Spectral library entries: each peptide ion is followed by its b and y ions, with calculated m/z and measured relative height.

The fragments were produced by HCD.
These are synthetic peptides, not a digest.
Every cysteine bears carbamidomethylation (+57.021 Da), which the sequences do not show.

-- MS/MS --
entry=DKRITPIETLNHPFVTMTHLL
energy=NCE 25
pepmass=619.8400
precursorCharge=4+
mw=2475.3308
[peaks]
(132.102, 22%) [y1],
(245.186, 31%) [y2],
(307.685, 10%) [b5^2+],
(356.211, 25%) [b6^2+],
(412.753, 100%) [b7^2+],
(473.597, 15%) [b12^3+],
(477.274, 54%) [b8^2+],
(483.293, 6%) [y4],
(505.947, 4%) [b13^3+],
(527.798, 9%) [b9^2+],
(529.789, 89%) [y9^2+],
(554.970, 17%) [b14^3+],
(584.340, 14%) [b10^2+],
(587.993, 13%) [b15^3+],
(598.318, 8%) [y10^2+],
(614.362, 43%) [b5],
(621.666, 45%) [y16^3+],
(621.676, 45%) [b16^3+],
(641.362, 11%) [b11^2+],
(655.340, 24%) [y11^2+],
(655.349, 24%) [y17^3+],
(665.356, 5%) [b17^3+],
(709.891, 68%) [b12^2+],
(711.882, 15%) [y12^2+],
(744.725, 25%) [b19^3+],
(762.406, 60%) [y13^2+],
(814.449, 17%) [y7],
(824.499, 10%) [b7],
(826.927, 94%) [y14^2+],
(881.486, 8%) [b15^2+],
(883.469, 10%) [y15^2+],
(931.995, 14%) [y16^2+],
(932.010, 14%) [b16^2+],
(1058.570, 5%) [y9]

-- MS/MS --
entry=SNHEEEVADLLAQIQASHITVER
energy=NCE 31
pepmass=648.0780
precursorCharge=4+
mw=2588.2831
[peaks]
(175.119, 10%) [y1],
(304.162, 5%) [y2],
(339.141, 4%) [b3],
(363.638, 4%) [b6^2+],
(377.714, 4%) [y6^2+],
(403.230, 6%) [y3],
(413.172, 8%) [b7^2+],
(421.230, 4%) [y7^2+],
(427.902, 1%) [y11^3+],
(448.691, 7%) [b8^2+],
(451.581, 1%) [y12^3+],
(456.749, 8%) [y8^2+],
(468.184, 9%) [b4],
(489.276, 2%) [y13^3+],
(504.278, 21%) [y4],
(506.204, 30%) [b9^2+],
(520.778, 19%) [y9^2+],
(562.746, 13%) [b10^2+],
(577.320, 44%) [y10^2+],
(597.226, 11%) [b5],
(617.362, 12%) [y5],
(619.288, 1%) [b11^2+],
(641.349, 27%) [y11^2+],
(676.868, 100%) [y12^2+],
(726.269, 39%) [b6],
(733.410, 43%) [y13^2+],
(754.421, 14%) [y6],
(789.952, 8%) [y14^2+],
(825.337, 31%) [b7],
(841.453, 27%) [y7],
(847.465, 10%) [y15^2+],
(882.984, 6%) [y16^2+],
(896.374, 11%) [b8],
(912.490, 33%) [y8],
(1011.401, 66%) [b9],
(1040.548, 33%) [y9],
(1124.485, 26%) [b10],
(1153.632, 13%) [y10],
(1237.570, 2%) [b11],
(1281.691, 3%) [y11],
(1352.728, 2%) [y12]

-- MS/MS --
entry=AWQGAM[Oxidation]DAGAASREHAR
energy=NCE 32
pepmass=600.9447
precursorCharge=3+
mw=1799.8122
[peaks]
(175.119, 4%) [y1],
(258.124, 32%) [b2],
(383.215, 1%) [y3],
(386.182, 4%) [b3],
(413.718, 3%) [y7^2+],
(443.204, 1%) [b4],
(449.236, 2%) [y8^2+],
(477.747, 8%) [y9^2+],
(512.258, 1%) [y4],
(513.265, 28%) [y10^2+],
(570.779, 15%) [y11^2+],
(644.297, 10%) [y12^2+],
(679.815, 9%) [y13^2+],
(708.326, 100%) [y14^2+],
(772.355, 65%) [y15^2+]

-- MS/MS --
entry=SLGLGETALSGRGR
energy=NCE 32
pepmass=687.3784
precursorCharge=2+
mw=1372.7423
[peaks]
(175.119, 16%) [y1],
(201.123, 28%) [b2],
(232.140, 16%) [y2],
(258.145, 89%) [b3],
(358.712, 8%) [y7^2+],
(371.229, 9%) [b4],
(409.236, 56%) [y8^2+],
(445.263, 10%) [y4],
(473.757, 11%) [y9^2+],
(502.268, 23%) [y10^2+],
(532.295, 22%) [y5],
(557.293, 7%) [b6],
(558.810, 28%) [y11^2+],
(587.320, 100%) [y12^2+],
(643.862, 20%) [y13^2+],
(645.379, 15%) [y6],
(716.416, 21%) [y7],
(729.378, 7%) [b8],
(817.464, 30%) [y8],
(929.494, 17%) [b10],
(946.506, 8%) [y9],
(986.515, 73%) [b11],
(1003.528, 41%) [y10],
(1116.612, 4%) [y11],
(1142.616, 7%) [b12],
(1173.633, 16%) [y12],
(1199.638, 9%) [b13]

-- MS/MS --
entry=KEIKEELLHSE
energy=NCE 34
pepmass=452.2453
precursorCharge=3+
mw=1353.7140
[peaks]
(148.060, 55%) [y1],
(235.092, 100%) [y2],
(250.166, 1%) [b4^2+],
(258.145, 11%) [b2],
(299.663, 6%) [y5^2+],
(314.687, 5%) [b5^2+],
(364.185, 1%) [y6^2+],
(371.229, 36%) [b3],
(372.151, 71%) [y3],
(379.208, 4%) [b6^2+],
(435.750, 6%) [b7^2+],
(485.235, 30%) [y4],
(492.292, 7%) [b8^2+],
(492.753, 27%) [y8^2+],
(499.324, 6%) [b4],
(549.295, 17%) [y9^2+],
(560.822, 12%) [b9^2+],
(598.320, 22%) [y5],
(604.338, 3%) [b10^2+],
(613.817, 16%) [y10^2+],
(628.366, 2%) [b5],
(727.362, 15%) [y6],
(757.409, 4%) [b6],
(856.405, 14%) [y7],
(870.493, 5%) [b7],
(983.577, 6%) [b8],
(984.500, 8%) [y8]

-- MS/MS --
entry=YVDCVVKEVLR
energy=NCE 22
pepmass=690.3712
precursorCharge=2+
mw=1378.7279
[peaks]
(175.119, 18%) [y1],
(263.139, 21%) [b2],
(288.203, 6%) [y2],
(378.166, 11%) [b3],
(387.271, 15%) [y3],
(501.792, 47%) [y8^2+],
(516.314, 20%) [y4],
(538.197, 9%) [b4],
(559.305, 100%) [y9^2+],
(608.840, 18%) [y10^2+],
(637.265, 14%) [b5],
(644.409, 26%) [y5],
(736.333, 11%) [b6],
(743.477, 39%) [y6],
(842.546, 10%) [y7],
(864.428, 4%) [b7],
(993.471, 7%) [b8],
(1002.576, 8%) [y8],
(1092.539, 4%) [b9],
(1117.603, 28%) [y9],
(1205.623, 8%) [b10]

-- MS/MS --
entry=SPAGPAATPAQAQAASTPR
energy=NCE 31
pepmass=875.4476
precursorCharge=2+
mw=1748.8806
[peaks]
(175.119, 1%) [y1],
(185.092, 7%) [b2],
(256.129, 7%) [b3],
(272.172, 5%) [y2],
(313.151, 10%) [b4],
(373.219, 2%) [y3],
(410.203, 2%) [b5],
(460.251, 4%) [y4],
(465.244, 5%) [y9^2+],
(481.241, 7%) [b6],
(531.289, 4%) [y5],
(549.289, 6%) [y11^2+],
(552.278, 10%) [b7],
(599.812, 3%) [y12^2+],
(602.326, 5%) [y6],
(653.325, 10%) [b8],
(719.376, 9%) [y15^2+],
(730.384, 5%) [y7],
(747.887, 5%) [y16^2+],
(750.378, 1%) [b9],
(783.405, 1%) [y17^2+],
(801.421, 7%) [y8],
(821.415, 1%) [b10],
(831.932, 4%) [y18^2+],
(929.480, 5%) [y9],
(949.474, 1%) [b11],
(1000.517, 5%) [y10],
(1020.511, 1%) [b12],
(1097.570, 100%) [y11],
(1148.569, 1%) [b13],
(1198.617, 33%) [y12],
(1269.655, 16%) [y13],
(1290.644, 1%) [b15],
(1340.692, 5%) [y14],
(1437.745, 12%) [y15],
(1494.766, 6%) [y16],
(1565.803, 7%) [y17],
(1575.776, 1%) [b18]